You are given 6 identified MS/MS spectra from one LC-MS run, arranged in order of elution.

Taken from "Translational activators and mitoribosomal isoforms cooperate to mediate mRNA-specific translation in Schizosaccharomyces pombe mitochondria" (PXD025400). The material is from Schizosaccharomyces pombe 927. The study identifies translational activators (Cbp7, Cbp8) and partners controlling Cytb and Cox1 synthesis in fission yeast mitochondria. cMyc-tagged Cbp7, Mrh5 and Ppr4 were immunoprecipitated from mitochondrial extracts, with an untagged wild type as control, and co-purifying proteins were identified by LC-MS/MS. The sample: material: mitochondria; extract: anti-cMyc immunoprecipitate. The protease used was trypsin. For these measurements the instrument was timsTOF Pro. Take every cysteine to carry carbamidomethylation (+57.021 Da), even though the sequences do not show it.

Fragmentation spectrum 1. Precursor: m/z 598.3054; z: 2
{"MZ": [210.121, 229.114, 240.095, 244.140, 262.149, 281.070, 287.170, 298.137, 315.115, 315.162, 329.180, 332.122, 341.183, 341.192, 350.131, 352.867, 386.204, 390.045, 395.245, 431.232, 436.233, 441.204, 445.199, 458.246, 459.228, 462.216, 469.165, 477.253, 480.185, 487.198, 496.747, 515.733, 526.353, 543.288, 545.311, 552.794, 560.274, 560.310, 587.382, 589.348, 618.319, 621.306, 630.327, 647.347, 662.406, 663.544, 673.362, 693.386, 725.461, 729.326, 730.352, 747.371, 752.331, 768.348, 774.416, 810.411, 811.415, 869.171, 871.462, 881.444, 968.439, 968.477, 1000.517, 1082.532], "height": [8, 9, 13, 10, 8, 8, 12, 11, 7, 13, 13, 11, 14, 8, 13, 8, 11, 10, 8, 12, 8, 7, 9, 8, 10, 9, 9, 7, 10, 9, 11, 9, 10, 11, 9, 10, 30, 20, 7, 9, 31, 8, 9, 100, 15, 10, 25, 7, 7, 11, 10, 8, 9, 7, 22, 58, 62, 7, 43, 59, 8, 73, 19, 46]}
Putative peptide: INSAYSNIASR
Conf.: high
Peak assignments: {"y2": 262.15, "y5": 560.31, "y6": 647.35, "y7": 810.41, "y8": 881.44, "y9": 968.48, "y10": 1082.53, "b3": 315.16, "b4": 386.20, "y2-H2O": 244.14, "y5-NH3": 543.29, "y6-NH3": 630.33, "b2-H2O": 210.12, "b3-NH3": 298.14, "a3": 287.17}

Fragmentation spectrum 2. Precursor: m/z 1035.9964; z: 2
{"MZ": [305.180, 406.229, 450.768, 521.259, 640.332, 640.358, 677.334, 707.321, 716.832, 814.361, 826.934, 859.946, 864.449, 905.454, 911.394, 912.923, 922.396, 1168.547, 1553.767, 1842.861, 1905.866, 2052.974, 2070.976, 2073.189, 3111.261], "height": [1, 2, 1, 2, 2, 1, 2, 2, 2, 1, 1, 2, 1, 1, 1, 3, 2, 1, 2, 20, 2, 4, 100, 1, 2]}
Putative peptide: IDPSNIHQAECTAIDTSAK
Conf.: fairly high
Peak assignments: {"y3": 305.18, "y4": 406.23, "y5": 521.26, "y17": 1842.86, "b6": 640.33, "b8": 905.45, "y13-H2O++": 707.32, "y17-H2O++": 912.92, "precursor": 2070.98, "internal PSNIHQ": 677.33}

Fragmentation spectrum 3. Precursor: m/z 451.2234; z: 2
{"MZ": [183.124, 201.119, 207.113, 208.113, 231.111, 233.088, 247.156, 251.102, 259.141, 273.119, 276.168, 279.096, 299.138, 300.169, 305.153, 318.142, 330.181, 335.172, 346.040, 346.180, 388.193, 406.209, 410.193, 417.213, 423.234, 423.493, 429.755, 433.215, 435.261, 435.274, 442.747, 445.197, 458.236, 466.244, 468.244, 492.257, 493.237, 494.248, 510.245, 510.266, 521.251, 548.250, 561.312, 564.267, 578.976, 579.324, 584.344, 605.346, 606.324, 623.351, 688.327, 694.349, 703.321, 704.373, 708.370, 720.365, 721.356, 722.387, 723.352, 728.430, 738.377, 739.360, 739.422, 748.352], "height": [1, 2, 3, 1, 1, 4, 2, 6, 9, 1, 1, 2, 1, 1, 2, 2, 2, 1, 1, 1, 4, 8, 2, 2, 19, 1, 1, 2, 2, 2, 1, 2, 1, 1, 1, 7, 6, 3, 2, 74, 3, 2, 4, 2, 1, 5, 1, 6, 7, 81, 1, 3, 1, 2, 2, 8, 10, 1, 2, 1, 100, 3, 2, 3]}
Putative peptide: YDLSFTR
Conf.: high
Peak assignments: {"y2": 276.17, "y3": 423.23, "y4": 510.27, "y5": 623.35, "y6": 738.38, "b2": 279.10, "y2-NH3": 259.14, "y3-NH3": 406.21, "y4-H2O": 492.26, "y4-NH3": 493.24, "y5-NH3": 606.32, "y6-H2O": 720.37, "y6-NH3": 721.36, "a2": 251.10}

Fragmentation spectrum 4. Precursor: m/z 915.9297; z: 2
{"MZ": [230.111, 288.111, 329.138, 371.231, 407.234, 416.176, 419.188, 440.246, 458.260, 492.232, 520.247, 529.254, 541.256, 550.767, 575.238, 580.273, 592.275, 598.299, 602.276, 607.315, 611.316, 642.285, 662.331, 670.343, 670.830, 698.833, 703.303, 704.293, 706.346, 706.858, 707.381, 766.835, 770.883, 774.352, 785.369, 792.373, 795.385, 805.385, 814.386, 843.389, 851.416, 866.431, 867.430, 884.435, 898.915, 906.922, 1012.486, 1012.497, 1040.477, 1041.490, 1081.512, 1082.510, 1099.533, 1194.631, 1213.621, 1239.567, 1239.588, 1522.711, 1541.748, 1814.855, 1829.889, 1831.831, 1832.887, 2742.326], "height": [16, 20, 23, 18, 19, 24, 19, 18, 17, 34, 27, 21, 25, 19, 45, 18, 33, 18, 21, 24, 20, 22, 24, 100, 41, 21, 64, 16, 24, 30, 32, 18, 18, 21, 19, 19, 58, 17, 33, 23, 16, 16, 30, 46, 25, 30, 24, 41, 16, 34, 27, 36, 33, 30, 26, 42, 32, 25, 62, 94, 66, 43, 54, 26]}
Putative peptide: QTSFQQASSAFQNMQK
Conf.: fairly high
Peak assignments: {"y4": 520.25, "y6": 795.39, "y7": 866.43, "y9": 1040.48, "y11": 1239.59, "b2": 230.11, "b5": 592.28, "y14-H2O++": 792.37, "y15-NH3++": 843.39, "b5-NH3": 575.24, "b6-NH3": 703.30, "b7-NH3": 774.35, "precursor-H2O++": 906.92}

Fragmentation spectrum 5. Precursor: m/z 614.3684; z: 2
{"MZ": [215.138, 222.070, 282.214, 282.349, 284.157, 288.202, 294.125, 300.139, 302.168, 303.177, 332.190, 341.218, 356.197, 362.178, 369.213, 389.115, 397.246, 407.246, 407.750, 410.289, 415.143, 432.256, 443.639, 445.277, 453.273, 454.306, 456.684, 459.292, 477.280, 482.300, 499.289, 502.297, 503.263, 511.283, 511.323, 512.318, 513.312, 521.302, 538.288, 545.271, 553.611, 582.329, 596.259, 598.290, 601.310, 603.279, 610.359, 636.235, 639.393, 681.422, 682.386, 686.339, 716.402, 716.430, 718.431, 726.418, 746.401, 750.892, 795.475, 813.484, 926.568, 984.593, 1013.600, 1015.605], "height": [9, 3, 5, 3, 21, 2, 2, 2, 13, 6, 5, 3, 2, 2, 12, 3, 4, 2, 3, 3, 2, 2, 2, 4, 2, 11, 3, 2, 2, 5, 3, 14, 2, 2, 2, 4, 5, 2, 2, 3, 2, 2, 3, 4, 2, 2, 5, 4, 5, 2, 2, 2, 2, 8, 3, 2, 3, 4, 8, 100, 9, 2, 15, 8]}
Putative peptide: TISIPTIGIGAGK
Conf.: high
Peak assignments: {"y4": 332.19, "y5": 445.28, "y6": 502.30, "y8": 716.43, "y9": 813.48, "y9++": 407.25, "y10": 926.57, "y11": 1013.60, "b2": 215.14, "b3": 302.17, "y9-H2O": 795.48, "b3-H2O": 284.16, "b4-H2O": 397.25, "internal IGIG": 341.22, "internal PTIG": 369.21, "internal PTIGI": 482.30}

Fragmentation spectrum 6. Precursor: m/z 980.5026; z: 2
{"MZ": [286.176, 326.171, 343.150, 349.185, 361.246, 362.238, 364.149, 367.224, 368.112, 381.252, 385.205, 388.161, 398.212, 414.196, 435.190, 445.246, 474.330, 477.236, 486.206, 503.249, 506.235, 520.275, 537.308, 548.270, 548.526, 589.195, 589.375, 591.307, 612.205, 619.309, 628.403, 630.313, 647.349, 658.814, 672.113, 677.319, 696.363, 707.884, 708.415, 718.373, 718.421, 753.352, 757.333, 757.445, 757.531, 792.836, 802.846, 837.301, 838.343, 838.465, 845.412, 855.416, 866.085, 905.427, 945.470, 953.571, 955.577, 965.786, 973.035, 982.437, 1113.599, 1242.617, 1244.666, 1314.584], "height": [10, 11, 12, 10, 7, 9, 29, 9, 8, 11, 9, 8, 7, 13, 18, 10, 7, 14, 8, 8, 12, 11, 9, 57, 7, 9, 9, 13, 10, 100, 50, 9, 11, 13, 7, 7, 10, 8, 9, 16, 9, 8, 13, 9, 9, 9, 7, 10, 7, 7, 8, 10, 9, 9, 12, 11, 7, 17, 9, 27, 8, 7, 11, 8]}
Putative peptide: AYELAAVECPVEPGIITK
Conf.: high
Peak assignments: {"y3": 361.25, "y4": 474.33, "y6": 628.40, "y7": 757.45, "y9": 953.57, "y10": 1113.60, "y11": 1242.62, "b3": 364.15, "b4": 477.24, "b5": 548.27, "b6": 619.31, "b7": 718.37, "b12-H2O": 1314.58, "a5": 520.28, "internal PVE": 326.17, "internal PGII": 381.25}